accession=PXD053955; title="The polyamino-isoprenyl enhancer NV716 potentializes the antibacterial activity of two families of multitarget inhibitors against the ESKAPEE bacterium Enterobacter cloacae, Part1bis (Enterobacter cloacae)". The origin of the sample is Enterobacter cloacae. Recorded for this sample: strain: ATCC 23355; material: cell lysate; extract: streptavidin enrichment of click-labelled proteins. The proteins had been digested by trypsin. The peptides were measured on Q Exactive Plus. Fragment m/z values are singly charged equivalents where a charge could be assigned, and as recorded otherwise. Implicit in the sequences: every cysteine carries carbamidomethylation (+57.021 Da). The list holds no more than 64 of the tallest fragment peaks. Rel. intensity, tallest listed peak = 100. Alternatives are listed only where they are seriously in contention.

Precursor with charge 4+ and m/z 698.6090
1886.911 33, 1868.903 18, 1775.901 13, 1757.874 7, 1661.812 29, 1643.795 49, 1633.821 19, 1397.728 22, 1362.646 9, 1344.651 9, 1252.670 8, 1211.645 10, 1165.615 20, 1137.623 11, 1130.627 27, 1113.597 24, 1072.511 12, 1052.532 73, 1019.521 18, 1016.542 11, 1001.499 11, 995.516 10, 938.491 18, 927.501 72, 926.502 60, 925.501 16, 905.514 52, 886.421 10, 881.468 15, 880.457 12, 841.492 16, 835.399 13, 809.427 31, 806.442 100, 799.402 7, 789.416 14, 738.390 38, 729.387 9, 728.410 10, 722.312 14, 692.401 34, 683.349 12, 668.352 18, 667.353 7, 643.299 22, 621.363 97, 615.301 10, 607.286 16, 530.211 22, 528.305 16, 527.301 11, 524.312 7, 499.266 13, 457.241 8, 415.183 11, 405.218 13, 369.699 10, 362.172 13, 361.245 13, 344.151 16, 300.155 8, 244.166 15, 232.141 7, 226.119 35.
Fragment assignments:
m/z 361.245: y(3) +TLK
m/z 524.312: y(4) +Y
m/z 621.363: y(5) +P
m/z 692.401: y(6) +A
m/z 806.442: y(7) +N
m/z 905.514: y(8) +V
m/z 1130.627: y(10) +PQ
m/z 300.155: b(3) +ADL
m/z 415.183: b(4) +D
m/z 530.211: b(5) +D
m/z 643.299: b(6) +I
m/z 886.421: b(8) +KD
m/z 1661.812: b(16)
m/z 1886.911: b(18) +PQ
m/z 789.416: y(7)-NH3
m/z 1016.542: y(9)-NH3
m/z 1113.597: y(10)-NH3
m/z 1643.795: b(16)-H2O
m/z 1868.903: b(18)-H2O
m/z 615.301: a(6)
m/z 1633.821: a(16)
m/z 226.119: PQ internal
m/z 362.172: PYT internal
Top candidate: ADLDDIKDGKDFGIGTPQVNAPYTLK
Probability correct: 90%
Mods: none
Calculated mass: 2790.4076 Da
Intensity explained: 48%
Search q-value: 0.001
From protein: 3-hydroxy-5-phosphonooxypentane-2,4-dione thiolase (lsrF, A0A7H8UDP2)
Location: 2-27
Observed mass: 2790.407 Da
Order taken from the database: A1-L3, K7-D8, G9-T16, P17-Q18, T24-K26